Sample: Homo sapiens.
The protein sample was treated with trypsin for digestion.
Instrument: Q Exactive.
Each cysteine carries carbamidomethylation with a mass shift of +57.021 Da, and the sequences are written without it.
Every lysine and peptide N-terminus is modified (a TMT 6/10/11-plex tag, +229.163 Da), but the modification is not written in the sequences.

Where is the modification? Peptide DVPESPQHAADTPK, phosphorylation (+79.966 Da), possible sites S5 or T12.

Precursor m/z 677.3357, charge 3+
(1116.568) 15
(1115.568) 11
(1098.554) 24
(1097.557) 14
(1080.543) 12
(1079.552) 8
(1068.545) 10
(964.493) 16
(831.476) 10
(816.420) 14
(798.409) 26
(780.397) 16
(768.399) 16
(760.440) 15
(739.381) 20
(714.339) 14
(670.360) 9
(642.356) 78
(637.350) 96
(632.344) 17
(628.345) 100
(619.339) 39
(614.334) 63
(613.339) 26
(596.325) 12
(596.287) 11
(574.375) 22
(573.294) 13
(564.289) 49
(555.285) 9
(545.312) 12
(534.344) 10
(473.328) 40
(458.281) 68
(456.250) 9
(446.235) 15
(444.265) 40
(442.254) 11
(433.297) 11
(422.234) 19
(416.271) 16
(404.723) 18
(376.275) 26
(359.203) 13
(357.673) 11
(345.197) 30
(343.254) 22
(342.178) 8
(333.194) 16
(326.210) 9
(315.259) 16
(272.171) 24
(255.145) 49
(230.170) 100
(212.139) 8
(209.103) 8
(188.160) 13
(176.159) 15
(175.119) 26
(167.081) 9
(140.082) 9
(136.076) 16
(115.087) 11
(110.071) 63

The ions y3 at 574.375, y5 at 760.440 and y6 at 831.476 fit S5 and not T12. Modification site S5, peptide DVPES(+79.97)PQHAADTPK.

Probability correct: 99%
Peak assignments: cleaved tag = 230.170, imm. H = 110.071, b2 = 444.265, y2 = 473.328, b1 = 345.197, y1 = 376.275, y3 = 574.375, b5-H3PO4 = 739.381, b7-H3PO4 = 964.493, a2 = 416.271, y5 = 760.440, y6 = 831.476, b4 = 670.360